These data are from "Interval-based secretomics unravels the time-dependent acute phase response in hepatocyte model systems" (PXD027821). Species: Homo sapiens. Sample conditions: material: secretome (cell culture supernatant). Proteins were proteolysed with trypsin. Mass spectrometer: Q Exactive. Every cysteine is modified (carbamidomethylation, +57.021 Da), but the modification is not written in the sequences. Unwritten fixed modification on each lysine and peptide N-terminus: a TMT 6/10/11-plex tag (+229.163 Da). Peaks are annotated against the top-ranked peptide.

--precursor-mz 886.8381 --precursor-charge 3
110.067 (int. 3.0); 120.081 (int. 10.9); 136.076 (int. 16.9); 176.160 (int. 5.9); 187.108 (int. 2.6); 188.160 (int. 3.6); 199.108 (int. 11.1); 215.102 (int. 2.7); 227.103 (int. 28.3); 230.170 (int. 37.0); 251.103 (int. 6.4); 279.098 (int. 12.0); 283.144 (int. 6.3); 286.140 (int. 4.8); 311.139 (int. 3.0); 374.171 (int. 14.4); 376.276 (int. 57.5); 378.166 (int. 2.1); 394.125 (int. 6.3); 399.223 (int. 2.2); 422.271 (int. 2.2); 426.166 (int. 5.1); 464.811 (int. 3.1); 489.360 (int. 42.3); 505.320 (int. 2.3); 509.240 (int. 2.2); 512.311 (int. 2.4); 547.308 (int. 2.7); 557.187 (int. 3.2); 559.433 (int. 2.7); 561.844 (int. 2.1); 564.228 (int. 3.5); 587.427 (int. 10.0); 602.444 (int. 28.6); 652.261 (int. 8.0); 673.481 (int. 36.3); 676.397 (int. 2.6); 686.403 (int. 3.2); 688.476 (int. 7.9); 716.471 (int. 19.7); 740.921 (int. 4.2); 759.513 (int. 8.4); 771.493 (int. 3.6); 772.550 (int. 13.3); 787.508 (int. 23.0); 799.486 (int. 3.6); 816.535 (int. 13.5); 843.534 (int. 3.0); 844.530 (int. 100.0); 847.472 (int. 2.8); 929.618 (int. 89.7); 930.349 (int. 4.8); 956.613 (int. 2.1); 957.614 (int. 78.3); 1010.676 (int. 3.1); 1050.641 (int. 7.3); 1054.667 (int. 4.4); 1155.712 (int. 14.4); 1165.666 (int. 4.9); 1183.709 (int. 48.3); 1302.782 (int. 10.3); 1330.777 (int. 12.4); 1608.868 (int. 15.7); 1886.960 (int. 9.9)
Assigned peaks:
m/z 844.53: b4
m/z 929.62: a5
m/z 957.61: b5
m/z 376.28: y1
m/z 1183.71: b7
m/z 489.36: y2
m/z 230.17: cleaved tag
m/z 673.48: y4
m/z 602.44: y3
m/z 227.10: int(PE)
m/z 787.51: b3
m/z 716.47: b2
m/z 136.08: imm Y
m/z 1608.87: b10
m/z 1155.71: a7
m/z 374.17: int(PEF)
m/z 816.54: a4
m/z 772.55: y5
m/z 1330.78: b8
m/z 279.10: int(YD)
m/z 199.11: int(PE-CO)
m/z 120.08: imm F
m/z 1302.78: a8
m/z 587.43: b1
m/z 1886.96: b12
m/z 759.51: a3
m/z 652.26: int(PEFYD)
m/z 688.48: a2
m/z 1050.64: y7
m/z 251.10: int(YD-CO)
m/z 394.13: int(DYD)
m/z 283.14: int(FY-CO)
m/z 426.17: int(FYD)
m/z 1165.67: y8
m/z 286.14: int(DVA)
m/z 1054.67: b6
m/z 557.19: int(YDYD)
m/z 311.14: int(FY)
m/z 215.10: int(DV)
m/z 559.43: a1
m/z 187.11: int(DV-CO)
m/z 399.22: int(DVAL)
m/z 378.17: int(YDV)
Potential peptides:
1. KEAGIPEFYDYDVALIK - 99%
Elemental formula: C117[13C]12H199N22[15N]3O34 | Calculated mass: 2657.4925 Da | Precursor error: -0.0 ppm | Intensity explained: 93% | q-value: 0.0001 | Species: Homo sapiens | Order not fixed by the main ion series: Y11-D12